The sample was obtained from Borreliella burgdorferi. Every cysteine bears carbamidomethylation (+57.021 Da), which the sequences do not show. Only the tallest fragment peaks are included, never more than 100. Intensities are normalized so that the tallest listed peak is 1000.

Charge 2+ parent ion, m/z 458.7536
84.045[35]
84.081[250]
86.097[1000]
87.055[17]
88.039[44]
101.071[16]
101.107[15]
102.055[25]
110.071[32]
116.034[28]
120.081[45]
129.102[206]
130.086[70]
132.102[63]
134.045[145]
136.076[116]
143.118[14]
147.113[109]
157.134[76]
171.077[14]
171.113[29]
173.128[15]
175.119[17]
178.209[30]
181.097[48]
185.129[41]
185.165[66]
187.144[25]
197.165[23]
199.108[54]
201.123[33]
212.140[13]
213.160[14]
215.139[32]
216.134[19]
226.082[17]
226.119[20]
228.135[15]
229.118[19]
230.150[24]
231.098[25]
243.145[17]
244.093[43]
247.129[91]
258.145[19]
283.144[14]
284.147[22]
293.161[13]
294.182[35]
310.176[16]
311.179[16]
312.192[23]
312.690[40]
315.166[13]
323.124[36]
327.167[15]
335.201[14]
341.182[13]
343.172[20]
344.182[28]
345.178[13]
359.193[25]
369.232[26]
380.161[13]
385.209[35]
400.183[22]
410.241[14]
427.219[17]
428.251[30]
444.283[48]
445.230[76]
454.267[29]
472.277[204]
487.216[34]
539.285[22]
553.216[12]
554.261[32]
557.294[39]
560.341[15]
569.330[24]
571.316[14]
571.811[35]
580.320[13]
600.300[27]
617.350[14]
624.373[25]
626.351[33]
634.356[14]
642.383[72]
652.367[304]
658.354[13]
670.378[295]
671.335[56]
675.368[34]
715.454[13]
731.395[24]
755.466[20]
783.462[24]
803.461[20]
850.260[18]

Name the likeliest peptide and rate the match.
KAIN[Deamidated]ELLD
Probability correct: 0.99

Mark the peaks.
| m/z | ion |
|---|---|
| 86.097 | Imm-L/I |
| 652.367 | b6-H2O+ |
| 670.378 | b6+ |
| 84.081 | Imm-K-NH3 |
| 134.045 | y1+ |
| 247.129 | y2+ |
| 642.383 | a6+ |
| 88.039 | Imm-D |
| 557.294 | b5+ |
| 84.045 | Imm-E-H2O |
| 428.251 | b4+ |
| 116.034 | y1-H2O+ |
| 102.055 | Imm-E |
| 783.462 | b7+ |
| 539.285 | b5-H2O+ |
| 755.466 | a7+ |
| 229.118 | y2-H2O+ |
| 101.107 | a1+ |
| 410.241 | b4-H2O+ |